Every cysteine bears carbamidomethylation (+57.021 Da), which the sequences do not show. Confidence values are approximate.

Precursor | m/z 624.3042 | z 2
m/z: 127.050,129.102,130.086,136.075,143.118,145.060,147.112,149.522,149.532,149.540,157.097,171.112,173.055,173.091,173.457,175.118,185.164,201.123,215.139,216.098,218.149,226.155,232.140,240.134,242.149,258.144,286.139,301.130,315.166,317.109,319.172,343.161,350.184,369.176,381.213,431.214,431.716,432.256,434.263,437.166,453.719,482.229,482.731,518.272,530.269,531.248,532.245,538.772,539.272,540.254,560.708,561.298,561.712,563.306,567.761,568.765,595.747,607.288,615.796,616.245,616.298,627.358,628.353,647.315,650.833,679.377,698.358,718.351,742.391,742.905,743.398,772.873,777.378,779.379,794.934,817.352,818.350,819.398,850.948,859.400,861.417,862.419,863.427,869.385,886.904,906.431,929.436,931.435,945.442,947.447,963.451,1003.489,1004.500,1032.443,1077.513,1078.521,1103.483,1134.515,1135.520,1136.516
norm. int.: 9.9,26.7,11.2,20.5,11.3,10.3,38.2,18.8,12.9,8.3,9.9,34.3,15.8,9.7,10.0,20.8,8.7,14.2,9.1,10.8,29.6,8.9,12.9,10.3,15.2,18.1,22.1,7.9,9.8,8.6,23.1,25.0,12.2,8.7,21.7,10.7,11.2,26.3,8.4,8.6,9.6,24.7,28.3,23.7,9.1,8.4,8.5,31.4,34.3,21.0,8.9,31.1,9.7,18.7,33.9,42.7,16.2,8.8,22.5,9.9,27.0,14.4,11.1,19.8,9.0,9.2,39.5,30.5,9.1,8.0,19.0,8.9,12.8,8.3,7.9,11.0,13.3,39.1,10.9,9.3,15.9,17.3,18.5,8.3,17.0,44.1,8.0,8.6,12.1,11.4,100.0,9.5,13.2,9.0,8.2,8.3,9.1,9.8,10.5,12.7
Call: IGSEYHELSGR
Est. probability: 0.99
Elemental formula: C53H82N16O19
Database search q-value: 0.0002
Protein: Diacylglycerol kinase (dgkA, P0ABN3)
Residues: 83-93
Protein's organism: Escherichia coli
Order not shown by the fragments: none
Ions assigned: immonium Y = 136.075, a2 = 143.118, b2 = 171.112, y1 = 175.118, y2 = 232.140, b3-H2O = 240.134, b3 = 258.144, y3 = 319.172, b4-H2O = 369.176, y7^2 = 431.214, y7^2 M+1 = 431.716, y4 = 432.256, int(GSEY) = 437.166, y5 = 561.298, y10^2 = 567.761, precursor-NH3^2 = 615.796, precursor-NH3^2 M+1 = 616.298, y6 = 698.358, y7 = 861.417, y7 M+1 = 862.419, y7 M+2 = 863.427, b8 = 929.436, y10 = 1134.515, y10 M+1 = 1135.520, y10 M+2 = 1136.516
Likely also present: GDIGSTAEHYAK/2 at m/z 624.80, with y1 = 147.112, b2 = 173.055, y2 = 218.149, b3 = 286.139, b4 = 343.161, y3 = 381.213, y4 = 518.272, y5 = 647.315, y6 = 718.351, y7 = 819.398, y8 = 906.431, y9 = 963.451

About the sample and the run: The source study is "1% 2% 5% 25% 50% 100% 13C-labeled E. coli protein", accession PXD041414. The sample is from Escherichia coli. The sample: material: cells; medium: M9 minimal medium with glucose; extract: TCA-acetone protein extract, FASP tryptic digest; treatment: 13C-glucose labelling; dose: 5% 13C atom abundance. The proteins underwent trypsin digestion. These are HCD spectra acquired on Orbitrap Fusion.